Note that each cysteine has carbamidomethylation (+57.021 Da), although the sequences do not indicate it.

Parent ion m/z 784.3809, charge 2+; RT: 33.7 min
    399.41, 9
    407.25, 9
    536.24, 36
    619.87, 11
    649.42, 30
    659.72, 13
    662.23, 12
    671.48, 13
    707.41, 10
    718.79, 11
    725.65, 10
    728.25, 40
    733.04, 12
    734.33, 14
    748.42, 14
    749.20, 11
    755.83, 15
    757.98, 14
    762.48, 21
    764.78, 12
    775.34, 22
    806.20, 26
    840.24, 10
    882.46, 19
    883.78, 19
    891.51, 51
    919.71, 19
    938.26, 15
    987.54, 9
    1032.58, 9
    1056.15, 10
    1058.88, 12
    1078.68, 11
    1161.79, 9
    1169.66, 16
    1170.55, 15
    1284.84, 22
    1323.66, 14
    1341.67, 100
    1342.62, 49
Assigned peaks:
407.25 y3
536.24 y4
649.42 y5
762.48 y6
891.51 y7
1169.66 y9
1341.67 y11
671.48 y11^2
728.25 y12^2
399.41 b4
1032.58 b9
1161.79 b10
1323.66 y11-H2O
775.34 precursor-H2O^2
1342.62 y11+i
First choice: LLGDDYEIIEEMK
Probability: 99%
Other possibilities: n/a
Error: -0.9 ppm
Bonds covered: 8 of 12
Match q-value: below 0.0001
Precursor neutral mass: 1566.747 Da
Residues the ladder does not order: G3-D4, D5-Y6, E11-K13

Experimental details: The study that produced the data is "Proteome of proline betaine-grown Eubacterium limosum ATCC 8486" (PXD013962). Organism of origin: Eubacterium limosum. Conditions of this sample: strain: ATCC 8486; material: cells; medium: defined medium with 50 mM proline betaine; treatment: growth substrate proline betaine. Proteolytic enzyme: trypsin. Data acquired on Orbitrap Fusion. Expect fragment mass errors of up to 0.5 m/z.